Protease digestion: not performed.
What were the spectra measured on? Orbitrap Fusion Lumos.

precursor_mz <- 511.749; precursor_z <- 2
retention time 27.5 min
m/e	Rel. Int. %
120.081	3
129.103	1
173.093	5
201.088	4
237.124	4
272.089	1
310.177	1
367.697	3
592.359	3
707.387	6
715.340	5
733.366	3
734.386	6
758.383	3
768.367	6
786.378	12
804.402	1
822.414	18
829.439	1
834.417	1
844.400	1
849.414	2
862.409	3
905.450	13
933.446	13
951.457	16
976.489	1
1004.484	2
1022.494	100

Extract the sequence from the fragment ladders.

The precursor is at m/z 511.749, its charge is 2+, and its neutral mass is 1021.483 Da.

y series, C-terminal residue first, counted from water plus a proton (19.018):
y2 237.124: +218.106 = a gap that may be A + F (this step gives no order)
y 592.359: +355.235 = an unread stretch
y 707.387: +115.028 = D
y 822.414: +115.027 = D
y 951.457: +129.043 = E
Difference between MH+ and the last y ion: 71.03 = A

b series (read from the N-terminus; start 1.007, a proton):
b2 201.088: +200.081 = a gap that may be A + E, or C + P (this step gives no order)
b 715.340: +514.252 = an unread stretch
b 786.378: +71.038 = A
b 933.446: +147.068 = F
The last b ion falls 71.03 short of MH+ minus water, which corresponds to A

Across the two ladders, b 715.340 to the complement of y 592.359: 284.20 = a gap that may be K + R (this step gives no order)

Putting the steps together: AEDD[284.20]AFA. This is not a full sequence.

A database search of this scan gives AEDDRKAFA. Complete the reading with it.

284.20 = RK (calculated 284.196)
Whole peptide: calculated 1021.483 Da, measured 1021.483.

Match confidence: 0.99
Peak annotations: 1022.49 p, 822.41 y7, 951.46 y8, 933.45 b8, 905.45 a8, 786.38 b7, 768.37 b7-18, 707.39 y6, 173.09 a2, 715.34 b6, 237.12 y2, 201.09 b2, 758.38 a7, 592.36 y5, 120.08 F immonium, 804.40 y7-18